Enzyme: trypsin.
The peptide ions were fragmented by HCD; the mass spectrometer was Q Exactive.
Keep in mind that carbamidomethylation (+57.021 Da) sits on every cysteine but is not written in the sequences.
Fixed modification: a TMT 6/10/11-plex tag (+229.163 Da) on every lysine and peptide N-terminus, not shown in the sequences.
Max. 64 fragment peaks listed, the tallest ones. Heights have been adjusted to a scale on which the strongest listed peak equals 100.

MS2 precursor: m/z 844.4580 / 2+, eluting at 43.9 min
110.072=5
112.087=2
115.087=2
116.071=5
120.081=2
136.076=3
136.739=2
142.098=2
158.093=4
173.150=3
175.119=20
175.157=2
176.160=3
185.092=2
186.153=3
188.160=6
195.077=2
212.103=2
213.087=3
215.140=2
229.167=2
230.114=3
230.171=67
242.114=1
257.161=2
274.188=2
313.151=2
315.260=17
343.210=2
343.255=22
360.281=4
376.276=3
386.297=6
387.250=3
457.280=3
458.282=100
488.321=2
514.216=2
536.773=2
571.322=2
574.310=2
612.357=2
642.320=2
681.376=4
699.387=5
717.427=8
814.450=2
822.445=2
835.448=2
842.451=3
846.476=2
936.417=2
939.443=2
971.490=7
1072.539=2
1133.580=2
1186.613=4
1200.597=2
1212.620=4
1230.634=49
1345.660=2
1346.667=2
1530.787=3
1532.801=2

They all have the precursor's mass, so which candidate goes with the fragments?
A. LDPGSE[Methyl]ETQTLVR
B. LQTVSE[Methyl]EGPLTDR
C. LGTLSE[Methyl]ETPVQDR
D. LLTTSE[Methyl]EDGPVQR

Answer: A
Matches among the b and y ions: 16 for A, 3 for B, 3 for C and 3 for D.

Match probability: 0.90
Peak labels: 112.087 imm(R-17), 158.093 y1-17, 175.119 y1, 185.092 DP-28 internal, 212.103 TQ-18 internal, 213.087 DP internal, 215.140 TL internal, 230.114 TQ internal, 230.171 cleaved tag, 242.114 PGS internal, 257.161 y2-17, 274.188 y2, 315.260 a1, 343.255 b1, 458.282 b2, 488.321 y4, 514.216 PGSE[Methyl]E internal, 612.357 b4, 681.376 b5-18, 699.387 b5, 717.427 y6, 814.450 a6, 835.448 precursor-18^2, 842.451 b6, 846.476 y7, 971.490 b7, 1072.539 b8, 1133.580 y10, 1200.597 b9, 1212.620 y11-18, 1230.634 y11, 1345.660 y12, 1346.667 y12 M+1